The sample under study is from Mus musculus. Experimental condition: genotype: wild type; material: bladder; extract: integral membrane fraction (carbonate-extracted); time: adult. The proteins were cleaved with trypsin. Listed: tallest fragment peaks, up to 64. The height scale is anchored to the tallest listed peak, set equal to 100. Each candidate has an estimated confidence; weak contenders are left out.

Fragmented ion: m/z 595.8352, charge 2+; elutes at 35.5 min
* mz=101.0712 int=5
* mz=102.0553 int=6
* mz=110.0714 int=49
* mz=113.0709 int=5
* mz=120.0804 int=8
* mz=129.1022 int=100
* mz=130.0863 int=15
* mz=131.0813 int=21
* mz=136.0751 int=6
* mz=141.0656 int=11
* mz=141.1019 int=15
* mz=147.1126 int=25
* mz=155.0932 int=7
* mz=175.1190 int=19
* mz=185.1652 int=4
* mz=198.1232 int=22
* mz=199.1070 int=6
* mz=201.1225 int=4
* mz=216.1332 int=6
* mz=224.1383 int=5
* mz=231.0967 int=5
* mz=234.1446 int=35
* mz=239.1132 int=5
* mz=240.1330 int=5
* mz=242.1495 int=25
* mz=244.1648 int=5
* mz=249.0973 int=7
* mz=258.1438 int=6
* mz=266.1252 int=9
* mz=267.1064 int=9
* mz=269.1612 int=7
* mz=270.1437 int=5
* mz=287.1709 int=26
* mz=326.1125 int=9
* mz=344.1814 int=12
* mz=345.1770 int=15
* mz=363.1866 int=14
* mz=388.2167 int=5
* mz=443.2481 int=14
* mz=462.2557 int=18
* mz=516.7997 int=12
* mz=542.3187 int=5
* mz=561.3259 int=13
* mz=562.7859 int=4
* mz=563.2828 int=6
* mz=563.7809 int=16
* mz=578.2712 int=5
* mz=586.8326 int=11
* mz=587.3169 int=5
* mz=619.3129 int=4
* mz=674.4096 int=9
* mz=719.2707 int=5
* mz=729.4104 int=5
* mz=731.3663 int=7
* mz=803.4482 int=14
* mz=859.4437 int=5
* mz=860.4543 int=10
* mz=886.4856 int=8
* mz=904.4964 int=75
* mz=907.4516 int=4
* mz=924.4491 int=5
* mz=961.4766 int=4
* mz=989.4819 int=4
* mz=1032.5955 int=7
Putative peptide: [Carbamidomethyl]-TKTEIVVESK - 0.85
Mods: carbamidomethylation on the N-terminus | Explained intensity: 59% | Backbone bonds with an ion: 9 of 9 | Organism: Mus musculus | Residues whose order the peaks leave open: none
Peak annotations: y1 147.1126 | y2 234.1446 | y3 363.1866 | y4 462.2557 | y5 561.3259 | y6 674.4096 | y7 803.4482 | y8 904.4964 | y9 1032.5955 | y9++ 516.7997 | b2 287.1709 | b3 388.2167 | b6 729.4104 | y1-H2O 129.1022 | y1-NH3 130.0863 | y2-H2O 216.1332 | y3-H2O 345.1770 | y8-H2O 886.4856 | b2-H2O 269.1612 | b2-NH3 270.1437 | a1 131.0813 | p-H2O++ 586.8326 | p-NH3++ 587.3169 | TE internal 231.0967 | TEI internal 344.1814 | TEIV internal 443.2481 | E immonium 102.0553